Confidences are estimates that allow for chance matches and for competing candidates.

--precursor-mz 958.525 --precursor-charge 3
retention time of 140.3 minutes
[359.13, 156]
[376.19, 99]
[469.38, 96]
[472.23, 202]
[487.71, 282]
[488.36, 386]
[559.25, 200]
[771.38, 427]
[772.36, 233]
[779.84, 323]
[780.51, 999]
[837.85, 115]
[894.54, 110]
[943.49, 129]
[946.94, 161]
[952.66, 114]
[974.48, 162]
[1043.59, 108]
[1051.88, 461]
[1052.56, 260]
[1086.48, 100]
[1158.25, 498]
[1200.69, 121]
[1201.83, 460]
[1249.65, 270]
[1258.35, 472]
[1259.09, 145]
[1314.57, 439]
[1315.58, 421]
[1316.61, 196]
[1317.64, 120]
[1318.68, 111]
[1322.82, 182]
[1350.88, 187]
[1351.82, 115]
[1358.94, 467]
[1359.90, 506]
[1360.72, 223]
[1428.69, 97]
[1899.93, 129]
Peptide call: [TMT6plex]-EISPDTTLLDLQNN[Deamidated]DISELRK[TMT6plex]
Estimated confidence: 45%
Other possibilities: [TMT6plex]-EISPDTTLLDLQN[Deamidated]NDISELRK[TMT6plex] [30%]; [TMT6plex]-EISPDTTLLDLQ[Deamidated]NNDISELRK[TMT6plex] [20%]
Positional isomers that this scan does not fully resolve.
Organism: Homo sapiens
Measured neutral mass: 2872.553 Da
Matched peaks, assuming the first: 359.13: b(1) | 376.19: y(1) | 472.23: b(2) | 487.71: y(6)^2 or b(7)^2 | 559.25: b(3) | 771.38: b(5) | 772.36: b(5) isotope | 780.51: y(11)^2 | 837.85: y(12)^2 | 894.54: y(13)^2 | 952.66: precursor-18^3 | 974.48: y(6) | 1051.88: y(16)^2 | 1086.48: b(8) | 1158.25: y(18)^2 | 1201.83: y(19)^2 | 1258.35: y(20)^2 | 1314.57: b(10) | 1315.58: b(10) isotope | 1318.68: y(9) | 1428.69: y(10)-18 | 1899.93: b(15)

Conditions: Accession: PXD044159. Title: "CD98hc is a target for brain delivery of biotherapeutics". In terms of species, the sample is from Homo sapiens. The proteins were cleaved with trypsin. Run on Orbitrap Fusion, fragmented with CID. Expect fragment mass errors of up to 0.5 m/z.